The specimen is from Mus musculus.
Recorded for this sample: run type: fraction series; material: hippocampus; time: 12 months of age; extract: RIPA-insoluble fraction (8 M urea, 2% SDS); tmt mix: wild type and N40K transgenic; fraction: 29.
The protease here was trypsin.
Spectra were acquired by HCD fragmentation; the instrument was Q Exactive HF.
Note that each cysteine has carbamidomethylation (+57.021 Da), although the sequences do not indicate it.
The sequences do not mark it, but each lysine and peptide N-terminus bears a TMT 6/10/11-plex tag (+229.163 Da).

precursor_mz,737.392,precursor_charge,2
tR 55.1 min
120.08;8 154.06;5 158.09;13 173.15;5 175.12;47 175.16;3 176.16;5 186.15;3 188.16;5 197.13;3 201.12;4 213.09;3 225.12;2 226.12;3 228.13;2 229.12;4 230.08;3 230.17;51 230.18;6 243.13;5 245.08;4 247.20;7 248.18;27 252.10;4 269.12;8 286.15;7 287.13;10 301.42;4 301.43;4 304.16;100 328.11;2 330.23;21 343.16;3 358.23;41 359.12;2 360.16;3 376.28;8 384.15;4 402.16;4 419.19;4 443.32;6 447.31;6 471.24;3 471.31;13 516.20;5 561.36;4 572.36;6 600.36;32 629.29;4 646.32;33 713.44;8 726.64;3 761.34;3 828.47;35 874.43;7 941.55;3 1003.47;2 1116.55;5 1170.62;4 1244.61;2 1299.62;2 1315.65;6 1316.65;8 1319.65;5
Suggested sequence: QLELDLNDER
Confidence: confident
Runners-up: -
Monoisotopic mass: 1472.7674 Da; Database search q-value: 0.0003; Taxon: Mus musculus
Fragment ions:
175.12,y1
304.16,y2
419.19,y3
646.32,y5
761.34,y6
874.43,y7
1003.47,y8
1116.55,y9
358.23,b1
471.31,b2
600.36,b3
713.44,b4
828.47,b5
941.55,b6
1170.62,b8
158.09,y1-NH3
286.15,y2-H2O
287.13,y2-NH3
402.16,y3-NH3
516.20,y4-NH3
629.29,y5-NH3
330.23,a1
443.32,a2
572.36,a3
201.12,int. LD-CO
225.12,int. LE-H2O
228.13,int. LN
229.12,int. LD
230.08,int. ND
243.13,int. LE
245.08,int. DE
343.16,int. DLN
359.12,int. NDE
471.24,int. LELD
230.17,whole tag